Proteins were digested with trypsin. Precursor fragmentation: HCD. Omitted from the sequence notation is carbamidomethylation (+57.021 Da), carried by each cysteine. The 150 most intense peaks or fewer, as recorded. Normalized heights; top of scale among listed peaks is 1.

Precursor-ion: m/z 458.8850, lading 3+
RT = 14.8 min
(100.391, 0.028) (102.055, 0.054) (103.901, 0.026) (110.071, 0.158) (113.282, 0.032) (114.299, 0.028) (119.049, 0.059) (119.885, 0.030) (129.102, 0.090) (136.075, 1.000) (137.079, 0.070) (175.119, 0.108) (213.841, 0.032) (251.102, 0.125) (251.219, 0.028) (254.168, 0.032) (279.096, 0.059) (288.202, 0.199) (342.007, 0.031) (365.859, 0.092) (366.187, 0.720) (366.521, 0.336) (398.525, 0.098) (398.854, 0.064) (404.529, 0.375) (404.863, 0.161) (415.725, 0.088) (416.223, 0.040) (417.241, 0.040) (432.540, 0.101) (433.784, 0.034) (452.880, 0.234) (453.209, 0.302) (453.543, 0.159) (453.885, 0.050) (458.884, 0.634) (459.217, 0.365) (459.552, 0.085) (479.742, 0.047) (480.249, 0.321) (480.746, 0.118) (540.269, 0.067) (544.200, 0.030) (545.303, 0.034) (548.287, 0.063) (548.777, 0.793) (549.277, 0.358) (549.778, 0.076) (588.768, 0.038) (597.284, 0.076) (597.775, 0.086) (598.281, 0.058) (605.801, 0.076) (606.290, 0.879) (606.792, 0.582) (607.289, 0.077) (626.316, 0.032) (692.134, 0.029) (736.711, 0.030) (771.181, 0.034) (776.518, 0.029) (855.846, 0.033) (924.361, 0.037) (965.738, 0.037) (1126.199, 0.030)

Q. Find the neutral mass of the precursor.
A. 1373.633 Da, i.e. (m/z − 1.00728) × 3.

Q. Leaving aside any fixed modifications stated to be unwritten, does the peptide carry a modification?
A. Yes, it is modified: deamidation on Q4.

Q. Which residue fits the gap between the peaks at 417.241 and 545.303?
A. Between the peaks lies a gap of 128.062, matching glutamine (Q), for which the residue mass is 128.059.

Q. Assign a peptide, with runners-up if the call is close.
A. YDHQ[+0.9840]REQELR
Estimated confidence: 0.99

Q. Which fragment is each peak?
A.
- 175.12: y(1)
- 288.20: y(2)
- 417.24: y(3)
- 545.30: y(4)
- 415.73: y(6)^2+
- 480.25: y(7)^2+
- 548.78: y(8)^2+
- 366.19: y(8)^3+
- 606.29: y(9)^2+
- 404.53: y(9)^3+
- 279.10: b(2)
- 540.27: y(8)-NH3^2+
- 597.28: y(9)-H2O^2+
- 597.78: y(9)-NH3^2+
- 251.10: a(2)
- 452.88: precursor-H2O^3+
- 453.21: precursor-NH3^3+
- 458.88: precursor^3+
- 102.06: imm E
- 110.07: imm H
- 136.08: imm Y
- 137.08: imm Y isotope
- 366.52: y(8)^3+ isotope
- 404.86: y(9)^3+ isotope
- 416.22: y(6)^2+ isotope
- 453.54: precursor-NH3^3+ isotope
- 459.22: precursor^3+ isotope
- 459.55: precursor^3+ 2nd isotope
- 480.75: y(7)^2+ isotope
- 549.28: y(8)^2+ isotope
- 549.78: y(8)^2+ 2nd isotope
- 598.28: y(9)-NH3^2+ isotope
- 606.79: y(9)^2+ isotope
- 607.29: y(9)^2+ 2nd isotope